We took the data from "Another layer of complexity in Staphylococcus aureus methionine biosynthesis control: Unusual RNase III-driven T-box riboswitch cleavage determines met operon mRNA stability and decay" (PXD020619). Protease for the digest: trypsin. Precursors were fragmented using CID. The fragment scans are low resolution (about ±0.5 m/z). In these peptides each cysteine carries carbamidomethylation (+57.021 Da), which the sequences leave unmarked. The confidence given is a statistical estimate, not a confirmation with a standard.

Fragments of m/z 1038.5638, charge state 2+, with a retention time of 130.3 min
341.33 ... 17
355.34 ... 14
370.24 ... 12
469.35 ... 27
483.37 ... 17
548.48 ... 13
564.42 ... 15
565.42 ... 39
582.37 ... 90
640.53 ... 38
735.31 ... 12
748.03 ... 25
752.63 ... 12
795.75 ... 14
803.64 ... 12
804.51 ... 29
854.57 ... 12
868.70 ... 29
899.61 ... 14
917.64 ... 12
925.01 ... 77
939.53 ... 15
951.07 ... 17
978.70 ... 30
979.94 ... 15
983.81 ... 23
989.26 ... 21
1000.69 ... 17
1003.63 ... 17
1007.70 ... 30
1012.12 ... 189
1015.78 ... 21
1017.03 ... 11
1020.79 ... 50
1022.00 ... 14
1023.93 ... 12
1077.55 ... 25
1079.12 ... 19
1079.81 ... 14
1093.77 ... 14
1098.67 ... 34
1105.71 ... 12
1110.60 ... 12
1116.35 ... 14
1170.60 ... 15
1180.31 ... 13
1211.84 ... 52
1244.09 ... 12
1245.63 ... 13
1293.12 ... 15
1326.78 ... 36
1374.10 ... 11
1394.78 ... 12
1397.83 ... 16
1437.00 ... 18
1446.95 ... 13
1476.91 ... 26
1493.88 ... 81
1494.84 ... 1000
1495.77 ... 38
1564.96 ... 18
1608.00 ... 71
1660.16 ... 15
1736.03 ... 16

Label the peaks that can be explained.
y5 at 640.53, y7 at 854.57, y8 at 983.81, y9 at 1098.67, y10 at 1211.84, y11 at 1326.78, y13 at 1494.84, y13²⁺ at 748.03, y14 at 1608.00, y14²⁺ at 804.51, y15²⁺ at 868.70, y16²⁺ at 925.01, y17²⁺ at 989.26, b4 at 469.35, b5 at 582.37, b9 at 978.70, y13-H2O at 1476.91, b5-NH3 at 565.42, y13 iso1 at 1495.77

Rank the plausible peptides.
VQLQIPADLDEDVQLTLR(+10)
Certainty: firm, 99%
Alternative assignments: none close

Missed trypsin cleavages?
There are none.

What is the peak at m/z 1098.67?
The ion at m/z 1098.67 is y9, corresponding to the last 9 residues (DEDVQLTLR), charge 1+.

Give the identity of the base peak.
What appears at m/z 1494.84 is y13, namely the last 13 residues (PADLDEDVQLTLR), charge 1+.

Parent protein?
D-alanine--D-alanine ligase (ddl, A6QIS7), residues 257 to 274.